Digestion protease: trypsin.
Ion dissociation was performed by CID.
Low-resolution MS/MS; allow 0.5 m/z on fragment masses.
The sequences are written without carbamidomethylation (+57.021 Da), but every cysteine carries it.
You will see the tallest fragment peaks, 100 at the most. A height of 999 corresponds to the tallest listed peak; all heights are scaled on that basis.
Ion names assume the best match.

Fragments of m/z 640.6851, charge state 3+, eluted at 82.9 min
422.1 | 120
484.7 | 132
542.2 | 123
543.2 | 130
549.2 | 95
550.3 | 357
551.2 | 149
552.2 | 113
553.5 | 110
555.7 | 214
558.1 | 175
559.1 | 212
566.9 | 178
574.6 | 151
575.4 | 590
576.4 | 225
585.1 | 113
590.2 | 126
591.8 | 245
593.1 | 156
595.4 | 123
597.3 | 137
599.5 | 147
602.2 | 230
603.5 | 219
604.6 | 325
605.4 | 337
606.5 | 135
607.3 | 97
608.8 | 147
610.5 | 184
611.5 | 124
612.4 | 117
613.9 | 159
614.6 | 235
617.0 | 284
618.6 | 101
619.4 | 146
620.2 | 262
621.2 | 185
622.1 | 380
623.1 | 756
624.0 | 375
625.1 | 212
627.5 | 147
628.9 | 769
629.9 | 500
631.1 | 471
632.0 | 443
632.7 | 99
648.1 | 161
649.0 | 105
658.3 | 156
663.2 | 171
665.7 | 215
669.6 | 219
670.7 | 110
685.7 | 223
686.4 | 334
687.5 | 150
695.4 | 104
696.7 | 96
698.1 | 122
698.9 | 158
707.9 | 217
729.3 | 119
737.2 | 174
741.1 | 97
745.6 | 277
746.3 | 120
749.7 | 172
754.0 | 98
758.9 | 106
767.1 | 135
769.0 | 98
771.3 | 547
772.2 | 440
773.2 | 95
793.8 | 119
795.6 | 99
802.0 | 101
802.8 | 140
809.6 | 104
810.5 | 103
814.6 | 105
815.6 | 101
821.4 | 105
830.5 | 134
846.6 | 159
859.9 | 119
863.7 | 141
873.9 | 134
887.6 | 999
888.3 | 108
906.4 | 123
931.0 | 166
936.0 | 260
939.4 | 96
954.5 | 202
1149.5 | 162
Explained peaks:
422.1: y3
550.3: y4
551.2: y4 13C
559.1: b5
575.4: y9^2+
658.3: b6
771.3: b7
887.6: b15^2+
939.4: y7
1149.5: y9
Best match: RAEAMVLPLEFLQQFK
Assignment confidence: 0.99
Formula: C89H142N22O23S; Theoretical neutral mass: 1919.0339 Da; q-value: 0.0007